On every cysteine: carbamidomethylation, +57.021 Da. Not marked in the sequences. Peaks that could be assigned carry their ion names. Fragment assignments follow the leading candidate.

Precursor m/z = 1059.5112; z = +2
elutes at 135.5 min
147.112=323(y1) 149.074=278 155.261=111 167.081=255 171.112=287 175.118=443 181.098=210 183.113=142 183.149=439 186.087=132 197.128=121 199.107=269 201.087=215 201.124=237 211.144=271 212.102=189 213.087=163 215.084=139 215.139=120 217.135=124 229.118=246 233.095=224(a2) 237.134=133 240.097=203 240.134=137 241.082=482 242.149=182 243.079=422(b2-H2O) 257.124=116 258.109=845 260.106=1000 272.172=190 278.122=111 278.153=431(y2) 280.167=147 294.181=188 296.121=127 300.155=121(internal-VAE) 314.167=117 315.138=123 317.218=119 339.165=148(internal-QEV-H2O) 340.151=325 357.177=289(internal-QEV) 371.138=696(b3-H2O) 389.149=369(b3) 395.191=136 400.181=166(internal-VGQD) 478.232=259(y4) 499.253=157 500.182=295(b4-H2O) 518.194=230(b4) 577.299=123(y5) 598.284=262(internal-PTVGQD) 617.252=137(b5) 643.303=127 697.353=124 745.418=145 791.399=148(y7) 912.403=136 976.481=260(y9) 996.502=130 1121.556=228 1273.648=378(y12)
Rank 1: EMQEVLDPTVGQDVVAEMK - very likely
Molecular formula: C89H148N22O33S2 | Precursor mass error: +2.7 ppm | Share of listed intensity explained: 34% | Order taken from the database: E1-Q3, L6-D7, P8-V10, G11-Q12, D13-V14, A16-E17

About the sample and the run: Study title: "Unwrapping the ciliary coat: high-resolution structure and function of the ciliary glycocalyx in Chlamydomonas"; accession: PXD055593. The analysed material came from Chlamydomonas reinhardtii. Peptides were generated by digestion with trypsin. Peptides were fragmented with HCD and the spectra were recorded on Q Exactive HF.